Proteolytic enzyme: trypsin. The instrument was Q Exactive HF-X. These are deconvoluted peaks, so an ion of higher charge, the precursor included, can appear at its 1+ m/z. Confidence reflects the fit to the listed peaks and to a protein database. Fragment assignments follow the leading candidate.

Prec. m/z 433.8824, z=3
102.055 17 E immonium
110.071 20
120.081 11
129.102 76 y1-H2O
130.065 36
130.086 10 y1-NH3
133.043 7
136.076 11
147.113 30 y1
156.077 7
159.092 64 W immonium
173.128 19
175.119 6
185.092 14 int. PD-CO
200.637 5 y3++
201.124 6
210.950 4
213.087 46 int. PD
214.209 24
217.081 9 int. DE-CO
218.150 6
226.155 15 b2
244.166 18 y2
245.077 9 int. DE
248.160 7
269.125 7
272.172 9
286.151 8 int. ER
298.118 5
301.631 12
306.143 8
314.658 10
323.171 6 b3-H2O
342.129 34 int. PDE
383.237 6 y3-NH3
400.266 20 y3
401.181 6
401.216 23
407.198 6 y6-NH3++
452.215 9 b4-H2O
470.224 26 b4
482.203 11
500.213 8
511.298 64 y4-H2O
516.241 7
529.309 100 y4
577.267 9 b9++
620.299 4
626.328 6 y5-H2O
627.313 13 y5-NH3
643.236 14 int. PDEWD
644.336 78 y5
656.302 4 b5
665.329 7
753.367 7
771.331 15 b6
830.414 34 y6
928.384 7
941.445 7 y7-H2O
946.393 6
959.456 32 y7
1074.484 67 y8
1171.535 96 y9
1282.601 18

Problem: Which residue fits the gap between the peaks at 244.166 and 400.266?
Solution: The gap comes to 156.100. The residue that fits is arginine (R), residue mass 156.101.

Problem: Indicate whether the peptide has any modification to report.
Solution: None to report.

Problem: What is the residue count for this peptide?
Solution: A total of 10 residues.

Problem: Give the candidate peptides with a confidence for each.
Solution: KPDEWDERPK (0.99)